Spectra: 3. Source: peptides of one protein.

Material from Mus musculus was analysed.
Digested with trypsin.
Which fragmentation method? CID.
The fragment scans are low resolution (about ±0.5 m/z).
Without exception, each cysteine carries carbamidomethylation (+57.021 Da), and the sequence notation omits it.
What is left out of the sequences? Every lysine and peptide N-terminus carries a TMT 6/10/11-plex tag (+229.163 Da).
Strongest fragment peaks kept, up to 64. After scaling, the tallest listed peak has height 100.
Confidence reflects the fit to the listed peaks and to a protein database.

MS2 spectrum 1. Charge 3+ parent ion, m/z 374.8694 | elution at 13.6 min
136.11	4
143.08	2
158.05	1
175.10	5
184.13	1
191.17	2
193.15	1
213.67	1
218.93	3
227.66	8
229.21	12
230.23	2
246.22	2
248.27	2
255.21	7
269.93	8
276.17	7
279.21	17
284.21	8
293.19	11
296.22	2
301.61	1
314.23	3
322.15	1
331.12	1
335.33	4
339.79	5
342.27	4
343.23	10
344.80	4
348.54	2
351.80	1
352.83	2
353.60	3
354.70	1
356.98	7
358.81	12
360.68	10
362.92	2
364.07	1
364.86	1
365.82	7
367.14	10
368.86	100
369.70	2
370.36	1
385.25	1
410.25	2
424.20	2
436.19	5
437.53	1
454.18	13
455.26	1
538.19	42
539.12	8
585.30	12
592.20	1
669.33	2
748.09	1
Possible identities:
  HSMYVTR | fairly confident
Annotated peaks:
136.11 imm(Y)
175.10 y1
227.66 b2^2
269.93 y4^2
276.17 y2
293.19 b3^2
335.33 y5^2
367.14 b1
368.86 precursor-H2O^3
424.20 b5^2
436.19 b2-H2O
454.18 b2
455.26 b2 M+1
538.19 y4
539.12 y4 M+1
585.30 b3
669.33 y5

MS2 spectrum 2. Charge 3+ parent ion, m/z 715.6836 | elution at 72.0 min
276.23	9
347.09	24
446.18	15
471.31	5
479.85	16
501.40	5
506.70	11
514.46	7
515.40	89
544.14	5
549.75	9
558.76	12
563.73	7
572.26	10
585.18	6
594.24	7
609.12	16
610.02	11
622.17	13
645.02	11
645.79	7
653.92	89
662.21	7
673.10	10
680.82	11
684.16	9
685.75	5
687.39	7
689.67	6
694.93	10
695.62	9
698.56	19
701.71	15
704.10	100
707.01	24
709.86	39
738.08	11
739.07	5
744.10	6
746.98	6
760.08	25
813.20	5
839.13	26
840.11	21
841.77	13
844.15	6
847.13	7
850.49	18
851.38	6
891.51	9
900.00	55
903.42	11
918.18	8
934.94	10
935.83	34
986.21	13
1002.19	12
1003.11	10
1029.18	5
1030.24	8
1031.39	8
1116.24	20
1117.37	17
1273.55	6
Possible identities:
  NLSEGNNANYTEYVATR | confident
Annotated peaks:
347.09 y3
446.18 y4
501.40 y8^2
515.40 b8^2
544.14 b3
549.75 y9-H2O^2
558.76 y9^2
572.26 b9^2
585.18 y10-H2O^2
594.24 y10^2
609.12 y5
653.92 b10^2
673.10 b4
704.10 b11^2
709.86 precursor-H2O^3
738.08 y6
739.07 y6 M+1
839.13 y7
844.15 b6
850.49 b13^2
900.00 b14^2
935.83 b15^2
986.21 b16^2
1002.19 y8
1029.18 b8
1116.24 y9
1117.37 y9 M+1

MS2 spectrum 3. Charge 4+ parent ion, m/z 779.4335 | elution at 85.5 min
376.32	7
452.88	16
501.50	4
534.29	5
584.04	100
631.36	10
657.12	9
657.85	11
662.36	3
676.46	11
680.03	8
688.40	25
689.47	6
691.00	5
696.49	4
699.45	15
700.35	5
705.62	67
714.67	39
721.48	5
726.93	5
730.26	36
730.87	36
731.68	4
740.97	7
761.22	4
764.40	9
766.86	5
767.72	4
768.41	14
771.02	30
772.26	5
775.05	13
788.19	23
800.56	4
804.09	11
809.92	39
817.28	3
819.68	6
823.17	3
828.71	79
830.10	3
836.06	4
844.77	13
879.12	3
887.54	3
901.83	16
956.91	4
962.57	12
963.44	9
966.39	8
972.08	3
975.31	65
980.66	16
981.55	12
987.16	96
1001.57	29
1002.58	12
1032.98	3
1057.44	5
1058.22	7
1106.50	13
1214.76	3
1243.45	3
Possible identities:
  SKTEFDFNIDTKPSEGPGTK | confident
Annotated peaks:
376.32 y1
452.88 b4^2 or y7^2
534.29 y3
584.04 b6^2
631.36 y4
657.85 b7^2
680.03 y9^2
688.40 y5
689.47 y5 M+1
705.62 b12^3
714.67 b8^2
730.26 y10^2
771.02 b9^2
788.19 y11^2
809.92 b15^3
828.71 b10^2
844.77 y12^2
879.12 b11^2
901.83 y13^2
975.31 y14^2
1001.57 y8
1002.58 y8 M+1
1106.50 y16^2 or b13^2

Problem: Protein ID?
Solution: Cyclin-dependent kinase-like 5 (Cdkl5, Q3UTQ8).

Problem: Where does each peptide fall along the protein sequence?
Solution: NLSEGNNANYTEYVATR (159-175), SKTEFDFNIDTKPSEGPGTK (413-432), HSMYVTR (611-617).

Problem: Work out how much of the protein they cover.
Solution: Covered residues: 44/938 (5%).